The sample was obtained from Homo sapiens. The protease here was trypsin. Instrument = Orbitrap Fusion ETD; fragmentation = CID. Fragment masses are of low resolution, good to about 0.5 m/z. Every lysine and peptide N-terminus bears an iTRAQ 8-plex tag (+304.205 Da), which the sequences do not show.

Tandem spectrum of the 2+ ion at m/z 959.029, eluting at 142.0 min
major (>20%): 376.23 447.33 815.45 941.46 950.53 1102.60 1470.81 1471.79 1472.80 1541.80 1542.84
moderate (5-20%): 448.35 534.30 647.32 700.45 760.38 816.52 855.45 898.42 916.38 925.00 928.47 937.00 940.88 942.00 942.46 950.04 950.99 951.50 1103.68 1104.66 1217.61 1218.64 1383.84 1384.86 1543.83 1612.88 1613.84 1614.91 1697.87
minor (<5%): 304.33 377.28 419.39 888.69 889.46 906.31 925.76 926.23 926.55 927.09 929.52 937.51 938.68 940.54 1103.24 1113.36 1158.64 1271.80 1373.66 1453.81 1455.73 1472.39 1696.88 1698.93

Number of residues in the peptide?
The peptide is 15 residues long.

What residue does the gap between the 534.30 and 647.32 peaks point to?
Observed difference: 113.02. Matching residue: leucine or isoleucine (L/I). Residue mass: 113.08.

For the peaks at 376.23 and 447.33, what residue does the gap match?
The difference is 71.10, which corresponds to alanine (A), residue mass 71.04.

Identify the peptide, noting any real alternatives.
- AAPGVDLTQLLNNMR (firm)

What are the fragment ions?
b1 376.23; b1 13C 377.28; a2 419.39; b2 447.33; b2 13C 448.35; y4 534.30; y5 647.32; b5 700.45; y6 760.38; b6 815.45; b6 13C 816.52; b7 928.47; prec-H2O^2+ 950.04; prec-NH3^2+ 950.99; y9 1102.60; y10 1217.61; y10 13C 1218.64; y12 1373.66; b11 1383.84; b11 13C 1384.86; y13-NH3 1453.81; y13 1470.81; y14 1541.80